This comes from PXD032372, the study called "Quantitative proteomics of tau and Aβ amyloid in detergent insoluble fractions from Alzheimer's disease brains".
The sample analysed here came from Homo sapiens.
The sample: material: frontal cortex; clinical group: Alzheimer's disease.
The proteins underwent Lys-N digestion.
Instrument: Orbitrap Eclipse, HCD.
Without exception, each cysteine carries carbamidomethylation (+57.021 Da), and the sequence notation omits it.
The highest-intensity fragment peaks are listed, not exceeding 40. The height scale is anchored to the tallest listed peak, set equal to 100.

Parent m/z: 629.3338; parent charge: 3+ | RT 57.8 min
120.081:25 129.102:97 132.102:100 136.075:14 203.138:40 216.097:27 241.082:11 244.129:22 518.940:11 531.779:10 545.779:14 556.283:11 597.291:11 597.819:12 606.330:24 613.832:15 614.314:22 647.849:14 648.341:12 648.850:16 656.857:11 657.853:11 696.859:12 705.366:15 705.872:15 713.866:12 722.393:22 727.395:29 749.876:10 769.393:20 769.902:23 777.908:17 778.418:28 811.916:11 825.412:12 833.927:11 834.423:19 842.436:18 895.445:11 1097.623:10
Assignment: KIENELKEINTNQEAL, 0.99
PTMs: none | Precursor error: +0.2 ppm | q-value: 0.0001 | Taxon: Homo sapiens | Measured neutral mass: 1884.980 Da | Order taken from the database: K1-E5, K7-I9, N12-Q13
Peaks accounted for: 132.102 is y1 +L | 203.138 is y2 +A | 614.314 is b5 | 727.395 is b6 +L | 1097.623 is b9 +KEI | 606.330 is b10++ +N | 656.857 is b11++ +T | 777.908 is b13++ +NQ | 842.436 is b14++ +E | 749.876 is y13-NH3++ | 597.291 is b5-NH3 | 597.819 is b10-NH3++ | 647.849 is b11-H2O++ | 648.341 is b11-NH3++ | 705.366 is b12-NH3++ | 769.393 is b13-NH3++ | 833.927 is b14-NH3++ | 216.097 is internal NT | 705.872 is b12-NH3++ M+1 | 769.902 is b13-NH3++ M+1 | 834.423 is b14-NH3++ M+1